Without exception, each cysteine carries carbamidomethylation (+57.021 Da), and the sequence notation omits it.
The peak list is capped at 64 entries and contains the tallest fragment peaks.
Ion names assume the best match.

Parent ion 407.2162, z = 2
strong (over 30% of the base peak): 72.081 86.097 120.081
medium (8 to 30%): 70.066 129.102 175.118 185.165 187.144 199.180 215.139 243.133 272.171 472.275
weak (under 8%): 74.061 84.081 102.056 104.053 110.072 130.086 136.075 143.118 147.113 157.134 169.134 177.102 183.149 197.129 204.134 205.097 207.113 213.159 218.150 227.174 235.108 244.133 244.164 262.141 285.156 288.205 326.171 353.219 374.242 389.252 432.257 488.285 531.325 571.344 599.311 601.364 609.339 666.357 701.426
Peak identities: {"175.12": "y1+ +R", "288.21": "y2+ +L", "389.25": "y3+ +T", "609.34": "y5+ +GY", "666.36": "y6+ +G", "205.10": "b2+ +FG", "177.10": "a2+", "187.14": "internal TL-CO", "197.13": "internal TL-H2O", "215.14": "internal TL", "74.06": "immonium T", "86.10": "immonium L/I", "120.08": "immonium F", "136.08": "immonium Y"}
Peptide call: FGGYTLR, probability 0.55; or none of these, probability 0.45
Measured neutral mass: 812.418 Da

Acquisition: Recorded for this sample: organism: human gut metagenome; material: feces; clinical group: healthy; extract: protein fraction from sequential DNA/RNA/protein extraction, in-gel tryptic digest. Digestion: trypsin. Instrument for these spectra: Q Exactive HF.